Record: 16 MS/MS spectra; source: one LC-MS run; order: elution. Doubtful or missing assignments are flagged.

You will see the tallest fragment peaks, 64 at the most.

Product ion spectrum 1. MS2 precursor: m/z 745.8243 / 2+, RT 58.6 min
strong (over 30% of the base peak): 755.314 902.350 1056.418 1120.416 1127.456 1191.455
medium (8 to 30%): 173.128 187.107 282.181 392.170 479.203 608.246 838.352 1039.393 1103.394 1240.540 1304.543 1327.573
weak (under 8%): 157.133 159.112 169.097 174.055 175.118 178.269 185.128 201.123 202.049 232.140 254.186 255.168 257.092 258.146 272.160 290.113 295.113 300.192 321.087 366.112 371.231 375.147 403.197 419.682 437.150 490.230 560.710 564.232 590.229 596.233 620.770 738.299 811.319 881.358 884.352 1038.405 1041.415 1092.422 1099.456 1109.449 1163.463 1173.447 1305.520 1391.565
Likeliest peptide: VSIAW(+31.99)M(+15.99)FESC(+57.02)GR
Confidence: very likely, 90%
Precursor error: +0.7 ppm
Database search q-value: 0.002
Protein: Alcohol dehydrogenase (adh, Q99W07)
Organism: Staphylococcus aureus
What each peak is: 1127.456 y9-64 | 1191.455 y9 | 755.314 y6 | 1056.418 y8-64 | 1120.416 y8 | 902.350 y7 | 479.203 y4 | 838.352 y7-64 | 608.246 y5 | 282.181 b3-18 | 1240.540 y10-64 | 1327.573 y11-64 | 1103.394 y8-17 | 187.107 b2 | 392.170 y3 | 173.128 internal SI-28 | 1304.543 y10 | 201.123 internal SI | 1391.565 y11 | 232.140 y2 | 300.192 b3 | 159.112 a2 | 290.113 internal AW(+31.99) | 403.197 internal IAW(+31.99) | 1173.447 y9-18 | 185.128 internal IA | 272.160 internal SIA | 564.232 y9-64(2+) | 175.118 y1 | 590.229 y5-18 | 560.710 y8(2+) | 371.231 b4 | 366.112 internal W(+31.99)M(+15.99) | 437.150 internal AW(+31.99)M(+15.99) | 490.230 internal SIAW(+31.99) | 157.133 internal IA-28 | 169.097 b2-18 | 295.113 internal M(+15.99)F | 596.233 y9(2+) | 375.147 y3-17

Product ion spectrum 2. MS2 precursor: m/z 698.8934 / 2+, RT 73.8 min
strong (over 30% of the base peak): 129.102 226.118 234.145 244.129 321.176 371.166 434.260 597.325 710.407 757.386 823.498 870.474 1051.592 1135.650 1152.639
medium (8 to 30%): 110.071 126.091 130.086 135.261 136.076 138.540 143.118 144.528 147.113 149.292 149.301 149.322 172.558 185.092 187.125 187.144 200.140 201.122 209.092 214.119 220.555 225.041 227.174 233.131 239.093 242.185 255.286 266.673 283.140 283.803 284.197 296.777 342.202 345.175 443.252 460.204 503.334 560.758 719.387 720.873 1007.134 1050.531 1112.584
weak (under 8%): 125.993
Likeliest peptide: DKTDLLIYLSSK selected as M+1
Confidence: near certain, 99%
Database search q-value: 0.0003
What each peak is: 1152.639 y10 | 129.102 y1-18 | 1051.592 y9 | 597.325 y5 | 226.118 b2-18 | 823.498 y7 | 710.407 y6 | 321.176 y3 | 434.260 y4 | 244.129 b2 | 234.145 y2 | 443.252 internal TDLL | 460.204 b4 | 136.076 Y immonium | 147.113 y1 | 342.202 internal DLL | 227.174 internal LL | 345.175 b3 | 130.086 y1-17 | 201.122 internal LS

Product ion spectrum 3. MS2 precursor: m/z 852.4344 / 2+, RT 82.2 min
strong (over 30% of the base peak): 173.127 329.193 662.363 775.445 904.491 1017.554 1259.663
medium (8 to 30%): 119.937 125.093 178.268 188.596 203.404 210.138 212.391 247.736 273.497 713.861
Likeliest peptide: SLDEGANIEIGYLPGR
Confidence: very likely, 90%
Precursor error: +1.0 ppm
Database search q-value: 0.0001
Protein: Protein/nucleic acid deglycase HchA (hchA, P64312)
Organism: Staphylococcus aureus
Peptide ends: one end was not made by the enzyme
What each peak is: 1259.663 y12 | 904.491 y8 | 329.193 y3 | 775.445 y7 | 662.363 y6 | 173.127 a2

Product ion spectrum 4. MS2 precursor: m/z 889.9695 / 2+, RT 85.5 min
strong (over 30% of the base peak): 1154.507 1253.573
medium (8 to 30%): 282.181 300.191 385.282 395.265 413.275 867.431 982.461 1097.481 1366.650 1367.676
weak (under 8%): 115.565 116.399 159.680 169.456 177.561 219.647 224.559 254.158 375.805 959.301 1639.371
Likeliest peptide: LSVILVGN(+0.98)DGASQSYVR
Confidence: very likely, 90%
Precursor error: +1.9 ppm
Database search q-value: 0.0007
Protein: Bifunctional protein FolD (folD, Q99V34)
Organism: Staphylococcus aureus
What each peak is: 1154.507 y11 | 1253.573 y12 | 982.461 y9 | 867.431 y8 | 1366.650 y13 | 282.181 b3-18 | 300.191 b3 | 1097.481 y10 | 413.275 b4 | 385.282 a4 | 395.265 b4-18

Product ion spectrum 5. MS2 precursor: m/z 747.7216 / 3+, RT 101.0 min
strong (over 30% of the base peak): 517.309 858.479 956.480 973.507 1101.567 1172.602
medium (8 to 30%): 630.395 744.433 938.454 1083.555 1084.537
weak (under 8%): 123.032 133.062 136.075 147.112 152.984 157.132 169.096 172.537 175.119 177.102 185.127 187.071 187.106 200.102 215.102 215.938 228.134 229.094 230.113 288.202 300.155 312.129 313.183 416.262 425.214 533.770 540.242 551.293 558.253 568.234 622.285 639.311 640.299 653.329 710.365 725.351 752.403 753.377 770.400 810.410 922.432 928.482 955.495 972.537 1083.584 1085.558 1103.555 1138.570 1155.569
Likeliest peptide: VDLNNTIGEIAQN(+0.98)NNLTQLR
Confidence: near certain, 98%
Precursor error: +1.5 ppm
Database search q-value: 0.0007
Protein: 2,3-bisphosphoglycerate-independent phosphoglycerate mutase (gpmI, P64269)
Organism: Staphylococcus aureus
What each peak is: 973.507 y8 | 1101.567 y9 | 1172.602 y10 | 517.309 y4 | 858.479 y7 | 956.480 b9 | 1083.555 y9-18 | 744.433 y6 | 938.454 b9-18 | 630.395 y5 | 1084.537 y9-17 | 1155.569 y10-17 | 288.202 y2 | 175.119 y1 | 416.262 y3 | 639.311 b6-18 | 300.155 internal IGE | 640.299 b6-17 | 810.410 b8-17 | 770.400 b7 | 955.495 y8-18 | 753.377 b7-17 | 551.293 y9(2+) | 215.102 b2 | 187.071 internal GE | 200.102 internal AQ | 752.403 b7-18 | 229.094 internal NN | 230.113 internal TQ | 228.134 internal LN | 185.127 internal IA | 187.106 a2 | 157.132 internal IA-28

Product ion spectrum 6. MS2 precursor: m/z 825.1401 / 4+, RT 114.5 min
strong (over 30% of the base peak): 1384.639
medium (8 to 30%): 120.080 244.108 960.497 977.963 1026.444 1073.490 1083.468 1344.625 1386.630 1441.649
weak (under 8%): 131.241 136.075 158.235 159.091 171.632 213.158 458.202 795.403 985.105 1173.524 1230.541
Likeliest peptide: TIH(+57.02)EGTGAGSDFLGWVDLPVDYDKEEFSR
Confidence: long shot, 20%
Could also be: (+57.02)-TIHEGTGAGSDFLGWVDLPVDYDKEEFSR (long shot, 10%); none of these (likely, 70%)
What each peak is under the best match: 1384.639 y11 | 1083.468 b11 | 120.080 F immonium | 244.108 internal GW | 977.963 y16(2+) | 1073.490 y8 | 1230.541 b12 | 159.091 W immonium | 795.403 y6 | 458.202 internal GWVD | 136.075 Y immonium

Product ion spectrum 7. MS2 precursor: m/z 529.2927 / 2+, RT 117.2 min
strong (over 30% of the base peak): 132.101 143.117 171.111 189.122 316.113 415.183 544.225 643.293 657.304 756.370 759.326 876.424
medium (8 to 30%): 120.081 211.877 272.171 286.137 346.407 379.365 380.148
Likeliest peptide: VGEEVEIIGL
Confidence: near certain, 99%
Precursor error: +0.5 ppm
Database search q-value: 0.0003
Protein: Elongation factor Tu (tuf, P64028)
Organism: Staphylococcus aureus
Peptide ends: one end was not made by the enzyme
What each peak is: 189.122 y2 | 643.293 b6 | 415.183 b4 | 132.101 y1 | 756.370 b7 | 316.113 internal GEE | 171.111 y2-18 | 286.137 b3

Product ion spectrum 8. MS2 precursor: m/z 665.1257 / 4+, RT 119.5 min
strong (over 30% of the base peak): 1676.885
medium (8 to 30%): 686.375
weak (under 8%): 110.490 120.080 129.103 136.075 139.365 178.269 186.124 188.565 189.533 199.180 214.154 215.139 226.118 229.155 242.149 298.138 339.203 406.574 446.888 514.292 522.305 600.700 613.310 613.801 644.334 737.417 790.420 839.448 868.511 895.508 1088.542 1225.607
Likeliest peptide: QILTEIGLLPGALLHNDSHLFISR
Confidence: very likely, 90%
Precursor error: +1.4 ppm
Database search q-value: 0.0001
Protein: Phosphoribosylformylglycinamidine synthase subunit PurQ (purQ, P65904)
Organism: Staphylococcus aureus
Peptide ends: one end was not made by the enzyme
What each peak is: 1676.885 y15 | 1225.607 y10 | 613.310 y10(2+) | 1088.542 y9 | 790.420 y14(2+) | 120.080 F immonium | 737.417 b7-18 | 226.118 internal PGA | 242.149 b2 | 339.203 internal LPGA | 868.511 b8 | 214.154 a2 | 522.305 y4 | 215.139 internal LT

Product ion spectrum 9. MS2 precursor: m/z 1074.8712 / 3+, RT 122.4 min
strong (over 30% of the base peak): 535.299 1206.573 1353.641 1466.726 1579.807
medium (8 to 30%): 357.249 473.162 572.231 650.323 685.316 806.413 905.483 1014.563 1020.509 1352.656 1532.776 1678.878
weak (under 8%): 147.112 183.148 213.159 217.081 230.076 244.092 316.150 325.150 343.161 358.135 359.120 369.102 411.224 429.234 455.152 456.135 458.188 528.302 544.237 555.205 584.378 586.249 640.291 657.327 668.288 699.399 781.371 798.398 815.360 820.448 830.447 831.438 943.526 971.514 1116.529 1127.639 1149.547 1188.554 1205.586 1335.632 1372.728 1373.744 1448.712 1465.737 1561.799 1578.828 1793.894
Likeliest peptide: IVSEVLESN(+0.98)GSSSQASIC(+57.02)GSTLALMDAGVPIK selected as M+1
Confidence: very likely, 85%
Could also be: none of these (long shot, 15%)
Protein: Polyribonucleotide nucleotidyltransferase (pnp, Q99UJ8)
Organism: Staphylococcus aureus
What each peak is: 357.249 y3 | 1532.776 y15 | 1014.563 y10 | 943.526 y9 | 429.234 b4 | 584.378 y6 | 528.302 b5 | 830.447 y8 | 147.112 y1 | 213.159 b2 | 1372.728 y14 | 699.399 y7 | 411.224 b4-18 | 1127.639 y11 | 1116.529 b11

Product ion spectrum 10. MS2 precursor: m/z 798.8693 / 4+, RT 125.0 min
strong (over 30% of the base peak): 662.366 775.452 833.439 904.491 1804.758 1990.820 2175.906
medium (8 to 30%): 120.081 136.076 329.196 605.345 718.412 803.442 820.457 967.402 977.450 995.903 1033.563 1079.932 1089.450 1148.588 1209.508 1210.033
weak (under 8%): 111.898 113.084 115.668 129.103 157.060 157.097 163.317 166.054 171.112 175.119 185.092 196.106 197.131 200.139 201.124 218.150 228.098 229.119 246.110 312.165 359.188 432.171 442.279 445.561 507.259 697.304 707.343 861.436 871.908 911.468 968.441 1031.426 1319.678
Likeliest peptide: SPLEGYSVC(+57.02)VFPDSLDEGANIEIGYLPGR plus a calcium ion in place of two protons (+37.947 Da), site not determined
Confidence: toss-up, 40%
Could also be: none of these (toss-up, 60%)
What each peak is: 2175.906 b20 | 662.366 y6 | 775.452 y7 | 1804.758 b16 | 904.491 y8 | 1990.820 b18 | 120.081 F immonium | 329.196 y3 | 136.076 Y immonium | 605.345 y5 | 977.450 y18(2+) | 968.441 y18-18(2+) | 312.165 y3-17 | 442.279 y4 | 201.124 internal SL | 185.092 b2 | 175.119 y1 | 157.097 a2 | 229.119 internal LD | 171.112 internal IG

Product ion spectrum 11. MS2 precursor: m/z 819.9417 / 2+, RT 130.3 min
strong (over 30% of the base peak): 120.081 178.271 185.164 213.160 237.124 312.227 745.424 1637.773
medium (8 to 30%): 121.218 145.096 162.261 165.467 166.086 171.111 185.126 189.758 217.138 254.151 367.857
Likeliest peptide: LVVVGGGYIGSELGTAF
Confidence: very likely, 90%
Precursor error: +1.4 ppm
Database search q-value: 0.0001
Peptide ends: one end was not made by the enzyme
What each peak is: 213.160 b2 | 312.227 b3 | 185.164 a2 | 745.424 b8 | 120.081 F immonium | 237.124 y2 | 166.086 y1 | 171.111 internal IG

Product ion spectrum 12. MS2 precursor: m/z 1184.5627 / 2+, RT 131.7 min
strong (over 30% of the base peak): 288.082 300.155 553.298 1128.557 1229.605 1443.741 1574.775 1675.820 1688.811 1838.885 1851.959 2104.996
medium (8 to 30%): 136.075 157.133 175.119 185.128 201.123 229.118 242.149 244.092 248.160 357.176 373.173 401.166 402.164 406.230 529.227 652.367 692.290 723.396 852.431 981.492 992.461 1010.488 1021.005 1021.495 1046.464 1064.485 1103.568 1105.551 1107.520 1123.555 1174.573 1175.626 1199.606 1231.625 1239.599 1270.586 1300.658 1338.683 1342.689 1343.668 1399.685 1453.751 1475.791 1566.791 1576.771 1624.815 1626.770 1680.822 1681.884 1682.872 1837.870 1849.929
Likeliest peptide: GDDLQYTMTLTFEEAVFGTTK selected as M+1
Confidence: near certain, 99%
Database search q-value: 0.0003
Protein: Chaperone protein DnaJ (dnaJ, P45555)
Organism: Staphylococcus aureus
What each peak is: 1229.605 y11 | 1443.741 y13 | 1574.775 y14 | 553.298 y5 | 1675.820 y15 | 288.082 b3 | 1128.557 y10 | 300.155 internal EAV | 1838.885 y16 | 1342.689 y12 | 652.367 y6 | 401.166 b4 | 981.492 y9 | 373.173 a4 | 406.230 y4 | 357.176 internal DLQ | 136.075 Y immonium | 201.123 internal DL-28 | 242.149 internal LQ | 229.118 internal DL | 692.290 b6 | 248.160 y2 | 529.227 b5

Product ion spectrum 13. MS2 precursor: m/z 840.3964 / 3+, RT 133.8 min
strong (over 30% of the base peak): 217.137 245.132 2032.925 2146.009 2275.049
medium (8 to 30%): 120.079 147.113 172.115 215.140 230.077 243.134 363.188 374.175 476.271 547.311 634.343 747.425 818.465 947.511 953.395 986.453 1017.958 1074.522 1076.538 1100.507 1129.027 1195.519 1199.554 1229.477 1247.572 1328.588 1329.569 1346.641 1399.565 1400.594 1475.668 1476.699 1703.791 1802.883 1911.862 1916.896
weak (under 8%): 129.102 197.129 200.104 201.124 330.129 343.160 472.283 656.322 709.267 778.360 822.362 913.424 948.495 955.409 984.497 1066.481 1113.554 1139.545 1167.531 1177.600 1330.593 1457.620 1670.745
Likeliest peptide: MLELDDVDLEFTEEALSAISEK, carrying a sodium ion in place of a proton (+21.982 Da) at an undetermined site
Confidence: very likely, 90%
Protein: ATP-dependent Clp protease ATP-binding subunit ClpX (clpX, P63789)
Organism: Staphylococcus aureus
What each peak is: 217.137 a2 | 2275.049 y20 | 2146.009 y19 | 2032.925 y18 | 245.132 b2 | 120.079 F immonium | 1703.791 y15 | 363.188 y3 | 1195.519 b10 | 374.175 b3 | 818.465 y8 | 634.343 y6 | 747.425 y7 | 1129.027 y20-18(2+) | 1802.883 y16 | 476.271 y4 | 243.134 internal LE | 953.395 b8 | 547.311 y5 | 147.113 y1 | 215.140 internal LE-28 | 947.511 y9 | 1076.538 y10 | 1177.600 y11 | 201.124 internal LS | 330.129 internal DDV | 129.102 y1-18 | 1167.531 a10 | 1066.481 b9

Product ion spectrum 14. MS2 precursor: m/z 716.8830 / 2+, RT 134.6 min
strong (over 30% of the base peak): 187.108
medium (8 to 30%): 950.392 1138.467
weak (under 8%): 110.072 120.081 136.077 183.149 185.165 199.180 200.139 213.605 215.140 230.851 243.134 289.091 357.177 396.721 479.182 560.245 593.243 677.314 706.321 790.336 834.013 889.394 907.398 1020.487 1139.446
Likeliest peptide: ESLTFDDVLLIPA
Confidence: likely, 75%
Could also be: none of these (long shot, 25%)
What each peak is: 187.108 y2 | 907.398 b8 | 889.394 b8-18 | 1020.487 b9 | 120.081 F immonium | 790.336 b7-18 | 215.140 internal LT

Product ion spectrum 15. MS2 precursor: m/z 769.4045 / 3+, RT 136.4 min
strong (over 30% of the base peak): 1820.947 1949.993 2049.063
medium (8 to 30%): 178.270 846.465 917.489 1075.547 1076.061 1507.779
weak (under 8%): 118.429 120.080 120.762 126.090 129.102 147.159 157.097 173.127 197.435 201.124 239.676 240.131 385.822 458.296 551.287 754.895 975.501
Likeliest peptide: GVTVEEAIAQLQQAITEQLSR + a sodium ion in place of a proton (+21.982 Da) (site open)
Confidence: long shot, 30%
Could also be: none of these (likely, 70%)
What each peak is: 1949.993 y17 | 1820.947 y16 | 2049.063 y18 | 1507.779 y13 | 846.465 y15(2+) | 201.124 internal VT | 173.127 internal VT-28 | 129.102 a2 | 240.131 b3-18 | 157.097 b2 | 975.501 y17(2+)

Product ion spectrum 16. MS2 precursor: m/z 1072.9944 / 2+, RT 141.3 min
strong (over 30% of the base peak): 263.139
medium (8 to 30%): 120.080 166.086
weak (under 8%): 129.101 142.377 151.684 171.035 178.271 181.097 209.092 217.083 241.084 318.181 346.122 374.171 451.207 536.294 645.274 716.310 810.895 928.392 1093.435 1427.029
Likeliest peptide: GISEEEATEM(+15.99)IVMGFIEPF
Confidence: likely, 80%
Could also be: GISEEEATEMIVM(+15.99)GFIEPF (long shot, 5%)
Protein: Iron-sulfur cluster assembly SufBD family protein SAV0846 (SAV0846, Q99VF9)
Organism: Staphylococcus aureus
What each peak is under the best match: 263.139 y2 | 166.086 y1 | 120.080 F immonium | 928.392 b9-18 | 1093.435 b10 | 346.122 internal SEE | 716.310 b7 | 645.274 b6 | 318.181 internal GFI | 217.083 internal SE | 374.171 y3-18

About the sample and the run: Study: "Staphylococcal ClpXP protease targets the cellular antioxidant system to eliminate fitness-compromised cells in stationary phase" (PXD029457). Species sampled: Staphylococcus aureus. Peptides were generated by digestion with trypsin. Recorded on Orbitrap Fusion Lumos.